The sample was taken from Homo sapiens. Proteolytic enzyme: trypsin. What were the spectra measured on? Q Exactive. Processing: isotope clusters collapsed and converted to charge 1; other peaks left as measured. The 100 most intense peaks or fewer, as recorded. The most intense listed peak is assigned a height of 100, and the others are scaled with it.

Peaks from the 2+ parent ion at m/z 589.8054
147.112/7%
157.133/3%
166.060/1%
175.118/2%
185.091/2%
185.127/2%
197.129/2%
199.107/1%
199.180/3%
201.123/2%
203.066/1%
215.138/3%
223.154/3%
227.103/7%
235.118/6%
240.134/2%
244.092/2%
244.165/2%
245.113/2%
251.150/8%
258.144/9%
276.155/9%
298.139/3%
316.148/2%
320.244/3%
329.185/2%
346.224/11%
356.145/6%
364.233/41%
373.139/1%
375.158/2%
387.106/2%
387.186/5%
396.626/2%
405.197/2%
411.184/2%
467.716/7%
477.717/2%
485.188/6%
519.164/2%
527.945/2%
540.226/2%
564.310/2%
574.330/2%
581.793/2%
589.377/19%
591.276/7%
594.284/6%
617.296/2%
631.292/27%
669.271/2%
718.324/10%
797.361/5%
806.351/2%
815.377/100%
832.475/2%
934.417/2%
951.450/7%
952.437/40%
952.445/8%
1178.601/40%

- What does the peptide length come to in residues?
  It has 10 residues.

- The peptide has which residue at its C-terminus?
  That is lysine (K).

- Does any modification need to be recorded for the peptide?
  The answer is no.

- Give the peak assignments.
  147.11 (y1), 185.09 (int. PS), 199.11 (int. PE-28), 199.18 (a2), 223.15 (int. LH-28), 227.10 (int. PE), 235.12 (int. HP), 251.15 (int. LH), 258.14 (y2-18), 276.16 (y2), 316.15 (y5^2+), 346.22 (b3-18), 356.15 (int. PEE), 364.23 (b3), 387.19 (y3-18), 405.20 (y3), 411.18 (int. PSPE), 467.72 (y8-18^2+), 485.19 (int. PEEE), 540.23 (int. PSPEE), 631.29 (y5), 669.27 (int. PSPEEE), 718.32 (y6), 797.36 (y7-18), 815.38 (y7), 934.42 (y8-18), 952.44 (y8), 1178.60 (parent)

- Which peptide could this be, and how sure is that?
  LLHPSPEEEK
ID confidence: almost certain

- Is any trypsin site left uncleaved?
  No missed cleavages.

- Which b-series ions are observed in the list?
  b3.

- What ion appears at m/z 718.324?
  The peak at m/z 718.324 is assigned to y6, which represents the last 6 residues (SPEEEK), charge 1+.

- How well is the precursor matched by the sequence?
  Referenced to the computed m/z of 589.8062, the error is -1.4 ppm.